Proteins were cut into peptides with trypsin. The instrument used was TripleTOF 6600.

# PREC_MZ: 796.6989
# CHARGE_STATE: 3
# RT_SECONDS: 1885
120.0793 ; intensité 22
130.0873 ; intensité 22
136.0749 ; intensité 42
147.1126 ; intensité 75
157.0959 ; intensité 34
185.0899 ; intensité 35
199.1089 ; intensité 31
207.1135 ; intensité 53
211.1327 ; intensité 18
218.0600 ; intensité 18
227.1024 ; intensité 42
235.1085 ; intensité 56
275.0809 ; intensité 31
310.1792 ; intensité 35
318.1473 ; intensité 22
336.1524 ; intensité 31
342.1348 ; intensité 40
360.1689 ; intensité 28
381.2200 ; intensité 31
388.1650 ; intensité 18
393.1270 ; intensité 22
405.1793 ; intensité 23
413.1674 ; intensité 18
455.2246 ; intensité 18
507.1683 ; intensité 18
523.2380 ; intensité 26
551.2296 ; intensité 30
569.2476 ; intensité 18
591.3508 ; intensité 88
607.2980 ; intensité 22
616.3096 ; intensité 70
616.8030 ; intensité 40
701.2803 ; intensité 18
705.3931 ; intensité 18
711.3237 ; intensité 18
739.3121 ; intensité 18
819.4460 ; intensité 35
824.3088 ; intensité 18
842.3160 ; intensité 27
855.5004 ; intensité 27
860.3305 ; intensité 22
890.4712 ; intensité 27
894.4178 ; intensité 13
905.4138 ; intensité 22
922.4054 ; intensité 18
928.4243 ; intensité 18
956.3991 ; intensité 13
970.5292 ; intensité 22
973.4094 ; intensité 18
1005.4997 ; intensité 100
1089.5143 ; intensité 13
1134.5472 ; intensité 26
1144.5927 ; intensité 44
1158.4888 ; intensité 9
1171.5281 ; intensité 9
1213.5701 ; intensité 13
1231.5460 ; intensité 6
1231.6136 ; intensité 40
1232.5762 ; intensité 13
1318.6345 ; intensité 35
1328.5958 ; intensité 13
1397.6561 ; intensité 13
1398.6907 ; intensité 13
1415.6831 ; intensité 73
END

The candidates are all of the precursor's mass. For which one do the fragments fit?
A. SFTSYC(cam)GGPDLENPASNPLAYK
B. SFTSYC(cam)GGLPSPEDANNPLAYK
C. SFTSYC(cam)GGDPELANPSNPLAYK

B fits best. How many b and y ions match? 8 for A, 17 for B and 8 for C.

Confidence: very high, 99%
What each peak is:
m/z 120.0793: imm. F
m/z 130.0873: y1-NH3
m/z 136.0749: imm. Y
m/z 147.1126: y1
m/z 199.1089: internal-PE-CO
m/z 207.1135: a2
m/z 218.0600: internal-C(cam)G
m/z 227.1024: internal-PE
m/z 235.1085: b2
m/z 275.0809: internal-C(cam)GG
m/z 310.1792: y2
m/z 318.1473: b3-H2O
m/z 336.1524: b3
m/z 381.2200: y3
m/z 388.1650: internal-C(cam)GGL
m/z 405.1793: b4-H2O
m/z 413.1674: internal-PEDA
m/z 591.3508: y5
m/z 607.2980: y11-H2O++
m/z 616.3096: y11++
m/z 705.3931: y6
m/z 819.4460: y7
m/z 842.3160: b8-H2O
m/z 860.3305: b8
m/z 890.4712: y8
m/z 973.4094: b9
m/z 1005.4997: y9
m/z 1134.5472: y10
m/z 1213.5701: y11-H2O
m/z 1231.6136: y11
m/z 1318.6345: y12
m/z 1397.6561: y13-H2O
m/z 1415.6831: y13